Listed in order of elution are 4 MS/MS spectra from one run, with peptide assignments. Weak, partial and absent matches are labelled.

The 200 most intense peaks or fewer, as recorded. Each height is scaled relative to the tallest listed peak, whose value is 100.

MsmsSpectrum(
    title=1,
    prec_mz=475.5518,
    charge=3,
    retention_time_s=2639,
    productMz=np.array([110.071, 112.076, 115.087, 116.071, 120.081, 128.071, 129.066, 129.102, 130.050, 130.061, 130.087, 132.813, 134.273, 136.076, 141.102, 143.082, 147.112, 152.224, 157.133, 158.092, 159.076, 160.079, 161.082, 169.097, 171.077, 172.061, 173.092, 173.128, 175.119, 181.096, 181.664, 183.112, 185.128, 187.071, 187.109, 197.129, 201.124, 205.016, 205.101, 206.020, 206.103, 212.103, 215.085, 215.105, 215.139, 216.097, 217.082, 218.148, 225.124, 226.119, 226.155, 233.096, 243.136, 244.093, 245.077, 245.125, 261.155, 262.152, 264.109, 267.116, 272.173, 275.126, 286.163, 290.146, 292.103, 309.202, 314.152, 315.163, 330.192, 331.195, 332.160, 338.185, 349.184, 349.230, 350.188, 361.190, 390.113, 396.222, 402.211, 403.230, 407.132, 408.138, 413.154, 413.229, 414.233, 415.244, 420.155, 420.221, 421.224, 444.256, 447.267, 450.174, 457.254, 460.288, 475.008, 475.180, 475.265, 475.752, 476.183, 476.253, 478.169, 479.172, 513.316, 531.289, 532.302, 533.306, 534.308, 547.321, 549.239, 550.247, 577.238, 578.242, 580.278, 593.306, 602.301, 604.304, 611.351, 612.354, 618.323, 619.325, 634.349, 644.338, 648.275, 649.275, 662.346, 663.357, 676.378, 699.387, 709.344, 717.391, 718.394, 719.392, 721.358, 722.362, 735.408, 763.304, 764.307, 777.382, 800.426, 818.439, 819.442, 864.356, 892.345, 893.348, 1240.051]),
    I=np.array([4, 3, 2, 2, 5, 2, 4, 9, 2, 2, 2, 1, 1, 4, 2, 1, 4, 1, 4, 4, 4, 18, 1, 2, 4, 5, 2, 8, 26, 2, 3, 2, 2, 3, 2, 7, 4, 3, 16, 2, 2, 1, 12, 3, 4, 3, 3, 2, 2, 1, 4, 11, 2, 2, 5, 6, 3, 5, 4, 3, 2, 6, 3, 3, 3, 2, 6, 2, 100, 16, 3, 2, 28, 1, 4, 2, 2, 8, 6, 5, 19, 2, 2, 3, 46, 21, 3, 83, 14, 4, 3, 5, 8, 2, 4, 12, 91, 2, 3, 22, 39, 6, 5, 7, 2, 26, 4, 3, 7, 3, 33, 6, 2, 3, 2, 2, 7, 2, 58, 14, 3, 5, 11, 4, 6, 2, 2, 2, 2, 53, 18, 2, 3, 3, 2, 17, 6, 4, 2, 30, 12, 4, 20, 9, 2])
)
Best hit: D(-18.01)GHDAVADEIASSR
Confidence: 55%
Also possible: DGHD(-18.01)AVADEIASSR (confidence 30%)
The peaks do not settle the modification site.
Assignments for the leading candidate: 175.119 y1+, 262.152 y2+, 349.184 y3+, 420.221 y4+, 533.306 y5+, 662.346 y6+, 777.382 y7+, 292.103 b3+, 407.132 b4+, 478.169 b5+, 577.238 b6+, 648.275 b7+, 763.304 b8+, 892.345 b9+, 158.092 y1-NH3+, 245.125 y2-NH3+, 332.160 y3-NH3+, 402.211 y4-H2O+, 644.338 y6-H2O+, 264.109 a3+, 450.174 a5+, 549.239 a6+, 864.356 a9+, 110.071 Imm-H, 350.188 y3+ M+1, 408.138 b4+ M+1, 421.224 y4+ M+1, 479.172 b5+ M+1, 534.308 y5+ M+1, 550.247 a6+ M+1, 578.242 b6+ M+1, 649.275 b7+ M+1, 764.307 b8+ M+1, 893.348 b9+ M+1

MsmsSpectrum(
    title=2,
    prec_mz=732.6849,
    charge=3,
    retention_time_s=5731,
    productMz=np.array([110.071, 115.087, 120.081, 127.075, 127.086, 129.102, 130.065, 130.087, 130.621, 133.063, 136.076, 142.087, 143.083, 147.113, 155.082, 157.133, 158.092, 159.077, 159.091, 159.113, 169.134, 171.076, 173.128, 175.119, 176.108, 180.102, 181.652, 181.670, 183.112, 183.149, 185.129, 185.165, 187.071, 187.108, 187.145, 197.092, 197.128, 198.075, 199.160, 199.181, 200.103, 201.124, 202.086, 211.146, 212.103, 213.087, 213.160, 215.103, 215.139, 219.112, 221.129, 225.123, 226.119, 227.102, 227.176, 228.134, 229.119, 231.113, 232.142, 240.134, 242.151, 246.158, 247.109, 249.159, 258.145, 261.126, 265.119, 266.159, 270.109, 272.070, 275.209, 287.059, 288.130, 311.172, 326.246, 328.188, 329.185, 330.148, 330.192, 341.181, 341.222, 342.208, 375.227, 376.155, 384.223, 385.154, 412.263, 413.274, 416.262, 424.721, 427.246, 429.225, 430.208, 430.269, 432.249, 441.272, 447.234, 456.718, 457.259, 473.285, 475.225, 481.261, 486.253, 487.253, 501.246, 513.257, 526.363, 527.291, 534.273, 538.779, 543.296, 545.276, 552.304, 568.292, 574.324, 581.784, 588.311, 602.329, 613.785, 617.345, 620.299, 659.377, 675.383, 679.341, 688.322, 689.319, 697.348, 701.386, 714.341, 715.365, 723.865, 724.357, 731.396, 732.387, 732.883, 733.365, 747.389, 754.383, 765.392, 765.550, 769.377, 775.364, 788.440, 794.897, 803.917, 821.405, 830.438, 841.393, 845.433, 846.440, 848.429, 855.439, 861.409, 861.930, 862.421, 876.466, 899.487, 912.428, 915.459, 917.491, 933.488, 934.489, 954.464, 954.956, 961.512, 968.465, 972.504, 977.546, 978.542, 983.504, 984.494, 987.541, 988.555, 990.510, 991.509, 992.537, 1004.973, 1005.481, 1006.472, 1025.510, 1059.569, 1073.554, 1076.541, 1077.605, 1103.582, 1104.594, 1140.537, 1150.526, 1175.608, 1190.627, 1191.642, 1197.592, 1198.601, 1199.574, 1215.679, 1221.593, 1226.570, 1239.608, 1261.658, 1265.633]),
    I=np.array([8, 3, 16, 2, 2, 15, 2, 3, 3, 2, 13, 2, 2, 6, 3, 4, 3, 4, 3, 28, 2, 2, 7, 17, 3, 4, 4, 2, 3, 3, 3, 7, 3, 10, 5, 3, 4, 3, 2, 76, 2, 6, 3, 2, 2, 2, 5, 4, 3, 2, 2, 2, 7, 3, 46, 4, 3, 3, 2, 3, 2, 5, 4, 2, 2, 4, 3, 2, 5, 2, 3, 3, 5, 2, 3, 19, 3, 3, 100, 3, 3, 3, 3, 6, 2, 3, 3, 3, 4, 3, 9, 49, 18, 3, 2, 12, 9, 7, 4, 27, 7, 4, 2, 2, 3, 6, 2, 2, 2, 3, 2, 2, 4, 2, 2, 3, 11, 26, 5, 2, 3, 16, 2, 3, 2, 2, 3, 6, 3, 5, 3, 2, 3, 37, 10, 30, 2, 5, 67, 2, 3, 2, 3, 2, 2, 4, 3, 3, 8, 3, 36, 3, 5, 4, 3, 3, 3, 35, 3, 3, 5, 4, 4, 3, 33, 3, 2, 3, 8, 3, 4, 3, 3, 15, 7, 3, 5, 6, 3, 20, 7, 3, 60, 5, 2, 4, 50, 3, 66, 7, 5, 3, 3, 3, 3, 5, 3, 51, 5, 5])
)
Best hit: SVTGEDVDMASLGGPETHHKK picked at isotope +1
Confidence: 85%
Also possible: -
Order taken from the database: S1-V2, G4-E5, D8-M9, P15-H18
Assignments: 147.113 y1+, 275.209 y2+, 412.263 y3+, 876.466 y7+, 933.488 y8+, 990.510 y9+, 1103.582 y10+, 552.304 y10++, 1190.627 y11+, 1261.658 y12+, 754.383 y14++, 803.917 y15++, 861.409 y16++, 954.464 y18++, 1004.973 y19++, 187.108 b2+, 688.322 b7+, 129.102 y1-H2O+, 130.087 y1-NH3+, 972.504 y9-H2O+, 487.253 y9-NH3++, 543.296 y10-H2O++, 794.897 y15-H2O++, 159.113 a2+, 110.071 Imm-H, 689.319 b7+ M+1, 934.489 y8+ M+1, 991.509 y9+ M+1, 1005.481 y19++ M+1, 1104.594 y10+ M+1

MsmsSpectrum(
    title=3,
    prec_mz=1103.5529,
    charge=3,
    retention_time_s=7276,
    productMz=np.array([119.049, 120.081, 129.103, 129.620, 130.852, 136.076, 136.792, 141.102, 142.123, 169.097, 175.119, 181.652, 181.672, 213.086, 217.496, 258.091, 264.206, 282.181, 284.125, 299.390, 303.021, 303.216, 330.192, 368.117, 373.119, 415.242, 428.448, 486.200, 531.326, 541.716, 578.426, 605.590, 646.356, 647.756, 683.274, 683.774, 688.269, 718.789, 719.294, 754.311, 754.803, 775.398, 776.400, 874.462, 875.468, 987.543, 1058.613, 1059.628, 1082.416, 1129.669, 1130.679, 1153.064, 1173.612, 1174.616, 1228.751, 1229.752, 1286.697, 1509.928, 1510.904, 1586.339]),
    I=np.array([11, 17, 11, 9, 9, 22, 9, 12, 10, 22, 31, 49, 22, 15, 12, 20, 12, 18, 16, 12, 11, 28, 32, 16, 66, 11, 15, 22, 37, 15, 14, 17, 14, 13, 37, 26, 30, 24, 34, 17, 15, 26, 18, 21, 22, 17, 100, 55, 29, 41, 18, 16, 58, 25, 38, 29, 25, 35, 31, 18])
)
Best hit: DDHPTHYSEPDAAAAGYPALVAPLTFLAIAGR picked at isotope +1
Confidence: 90%
Also possible: -
Order taken from the database: D1-H3, P4-E9, P10-D11, A15-Y17, P18-L20, A22-G31
Assignments: 175.119 y1+, 1129.669 y11+, 1228.751 y12+, 1509.928 y15+, 368.117 b3+, 1082.416 b9+, 541.716 b9++, 647.756 b11++, 683.274 b12++, 718.789 b13++, 754.311 b14++, 282.181 internal-PAL, 284.125 internal-PDA, 120.081 Imm-F, 136.076 Imm-Y, 683.774 b12++ M+1, 719.294 b13++ M+1, 1130.679 y11+ M+1, 1229.752 y12+ M+1

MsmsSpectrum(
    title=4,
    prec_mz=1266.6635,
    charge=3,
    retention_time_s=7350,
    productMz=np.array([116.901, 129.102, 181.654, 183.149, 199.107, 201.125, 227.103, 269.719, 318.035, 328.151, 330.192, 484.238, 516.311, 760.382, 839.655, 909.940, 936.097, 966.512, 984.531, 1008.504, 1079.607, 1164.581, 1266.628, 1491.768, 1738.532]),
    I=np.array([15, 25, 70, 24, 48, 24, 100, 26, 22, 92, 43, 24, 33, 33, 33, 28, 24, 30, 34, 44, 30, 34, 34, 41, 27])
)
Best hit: VLDGAGLSGLTLLSLGDVSPLPETPETGVTFEDNALAK picked at isotope +1
Confidence: 60%
Also possible: -
Assignments: 516.311 y5+, 760.382 y7+, 1008.504 y9+, 1164.581 y11+, 909.940 y17++, 984.531 b11+, 129.102 y1-H2O+, 201.125 y2-NH3+, 966.512 b11-H2O+, 1079.607 b12-H2O+, 328.151 internal-PET, 484.238 internal-PETGV

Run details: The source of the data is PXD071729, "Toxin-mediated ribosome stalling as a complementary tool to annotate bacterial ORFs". Biological source: Mycobacterium tuberculosis H37Rv. The study uses induction of the ribosome-stalling toxin VapC4 in Mycobacterium tuberculosis to find newly synthesized proteins and help annotate open reading frames. A vapC4 expression plasmid was induced (or not) with anhydrotetracycline in a parental strain and a vapBC4 deletion strain, and nascent proteins were labelled and enriched. Proteins were digested with trypsin. The instrument used was Orbitrap Eclipse.